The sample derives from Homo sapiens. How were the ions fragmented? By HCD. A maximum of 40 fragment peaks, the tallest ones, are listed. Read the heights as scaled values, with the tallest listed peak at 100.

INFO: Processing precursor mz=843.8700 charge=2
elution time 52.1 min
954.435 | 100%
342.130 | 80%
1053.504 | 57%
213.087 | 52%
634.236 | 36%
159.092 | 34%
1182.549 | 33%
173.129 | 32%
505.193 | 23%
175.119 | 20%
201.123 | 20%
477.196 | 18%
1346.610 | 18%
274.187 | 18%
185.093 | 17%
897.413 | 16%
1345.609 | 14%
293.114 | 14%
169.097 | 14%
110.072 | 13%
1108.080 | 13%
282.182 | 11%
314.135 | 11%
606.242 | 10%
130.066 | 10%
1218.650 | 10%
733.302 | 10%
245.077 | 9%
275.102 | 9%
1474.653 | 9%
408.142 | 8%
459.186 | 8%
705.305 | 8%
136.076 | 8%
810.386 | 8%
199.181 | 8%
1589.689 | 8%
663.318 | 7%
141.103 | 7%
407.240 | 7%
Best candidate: PDEYEVGSFMEEVR, probability 99%
Modifications: none
Formula: C73H107N17O27S
Intensity explained: 77%
Backbone bonds with an ion: 11 of 13
Source protein: Dickkopf-related protein 3 (DKK3, Q9UBP4)
Location: 305-318
Neutral mass: 1685.725 Da
Order not fixed by the main ion series: M10-E12
Labelled peaks: 136.076 = imm Y | 175.119 = y1 | 185.093 = a2 | 213.087 = b2 | 245.077 = int DE | 274.187 = y2 | 275.102 = int EY-H2O | 293.114 = int EY | 314.135 = a3 | 342.130 = b3 | 408.142 = int DEY | 477.196 = a4 | 505.193 = b4 | 606.242 = a5 | 634.236 = b5 | 663.318 = y5 | 705.305 = a6 | 733.302 = b6 | 810.386 = y6 | 897.413 = y7 | 954.435 = y8 | 1053.504 = y9 | 1182.549 = y10 | 1345.609 = y11 | 1346.610 = y11 isotope | 1474.653 = y12 | 1589.689 = y13